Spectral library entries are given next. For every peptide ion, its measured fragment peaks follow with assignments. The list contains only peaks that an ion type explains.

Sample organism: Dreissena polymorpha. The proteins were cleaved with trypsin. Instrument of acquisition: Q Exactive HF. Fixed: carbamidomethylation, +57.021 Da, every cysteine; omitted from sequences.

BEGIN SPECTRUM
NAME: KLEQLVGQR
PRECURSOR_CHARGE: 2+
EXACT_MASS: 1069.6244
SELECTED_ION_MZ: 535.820
84.04,9 (imm. E-H2O)
84.08,100 (imm. K-NH3)
86.10,40 (imm. L/I)
101.07,5 (imm. Q)
101.11,7 (a(1))
102.06,12 (imm. E)
112.09,6 (imm. R-NH3)
158.09,3 (y(1)-NH3)
175.12,41 (y(1))
224.18,8 (b(2)-H2O)
225.16,6 (b(2)-NH3)
242.19,9 (b(2))
343.17,3 (y(3)-NH3)
353.22,5 (b(3)-H2O)
360.20,18 (y(3))
371.19,2 (LEQ internal)
459.27,18 (y(4))
527.31,8 (parent-NH3²⁺)
572.35,18 (y(5))
683.38,7 (y(6)-NH3)
700.41,26 (y(6))
811.44,6 (y(7)-H2O)
829.45,61 (y(7))
942.54,41 (y(8))
END SPECTRUM
Assignment confidence: 0.99

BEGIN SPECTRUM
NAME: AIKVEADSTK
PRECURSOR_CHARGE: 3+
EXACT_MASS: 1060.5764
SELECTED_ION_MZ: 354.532
74.06,2 (y(1)²⁺)
84.04,5 (imm. E-H2O)
84.08,88 (imm. K-NH3)
86.10,49 (imm. L/I)
88.04,4 (imm. D)
101.11,4 (imm. K)
102.06,6 (imm. E)
116.07,4 (y(2)-NH3²⁺)
129.10,100 (y(1)-H2O)
130.09,12 (y(1)-NH3)
147.11,19 (y(1))
157.13,31 (a(2))
230.15,2 (y(2)-H2O)
248.16,6 (y(2))
300.15,1 (VEA internal)
316.12,1 (EAD internal)
335.19,14 (y(3))
412.29,2 (b(4))
430.23,1 (y(8)-H2O²⁺)
430.72,2 (y(8)-NH3²⁺)
431.22,2 (y(8)-NH3²⁺ M+1)
432.21,2 (y(4)-H2O)
439.23,7 (y(8)²⁺)
450.22,6 (y(4))
521.26,8 (y(5))
632.28,5 (y(6)-H2O)
650.30,12 (y(6))
731.35,2 (y(7)-H2O)
749.37,17 (y(7))
END SPECTRUM
Assignment confidence: 0.99

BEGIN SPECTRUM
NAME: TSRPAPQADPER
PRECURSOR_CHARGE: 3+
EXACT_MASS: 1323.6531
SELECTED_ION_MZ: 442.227
102.06,4 (imm. E)
175.12,35 (y(1))
201.11,5 (y(3)²⁺)
213.09,4 (DP internal)
226.12,13 (PQ internal)
284.12,5 (ADP internal)
305.67,7 (b(6)²⁺)
345.19,12 (b(3))
384.19,13 (y(3)-NH3)
401.21,100 (y(3))
485.28,25 (a(5))
513.28,73 (b(5))
516.24,6 (y(4))
587.28,17 (y(5))
698.31,12 (y(6)-NH3)
738.39,4 (b(7))
END SPECTRUM
Assignment confidence: 0.99

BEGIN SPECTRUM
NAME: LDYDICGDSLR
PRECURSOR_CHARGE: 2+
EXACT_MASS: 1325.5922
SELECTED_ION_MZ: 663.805
133.04,3 (imm. C(cam))
136.08,100 (imm. Y)
158.09,2 (y(1)-NH3)
175.12,27 (y(1))
201.12,29 (a(2))
229.12,31 (b(2))
251.10,14 (DY-CO internal)
271.18,6 (y(2)-NH3)
279.10,21 (DY internal)
375.23,29 (y(3))
392.18,3 (b(3))
394.12,20 (DYD internal)
489.20,2 (b(4)-H2O)
490.26,2 (y(4))
507.21,13 (b(4))
547.28,27 (y(5))
690.29,6 (y(6)-NH3)
707.31,83 (y(6))
820.40,46 (y(7))
935.43,37 (y(8))
1098.50,23 (y(9))
1213.51,16 (y(10))
END SPECTRUM
Assignment confidence: 0.99

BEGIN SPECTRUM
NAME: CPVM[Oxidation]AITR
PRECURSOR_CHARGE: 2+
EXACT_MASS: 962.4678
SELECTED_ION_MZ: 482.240
70.07,28 (imm. P)
72.08,14 (imm. V)
86.10,100 (imm. L/I)
129.11,3 (imm. R)
133.04,23 (a(1))
169.13,13 (PV-CO internal)
175.12,14 (y(1))
197.13,11 (PV internal)
230.10,4 (a(2))
240.08,4 (b(2)-H2O)
258.09,4 (b(2))
259.14,2 (y(2)-NH3)
276.17,8 (y(2))
357.16,12 (b(3))
370.22,2 (y(7)-CH4SO²⁺)
389.25,3 (y(3))
402.22,10 (y(7)²⁺)
460.29,20 (y(4))
473.24,3 (parent-H2O²⁺)
543.33,27 (y(5)-CH4SO)
607.33,15 (y(5))
642.40,23 (y(6)-CH4SO)
688.37,2 (y(6)-H2O)
706.39,9 (y(6))
739.44,9 (y(7)-CH4SO)
803.43,2 (y(7))
END SPECTRUM
Assignment confidence: 0.99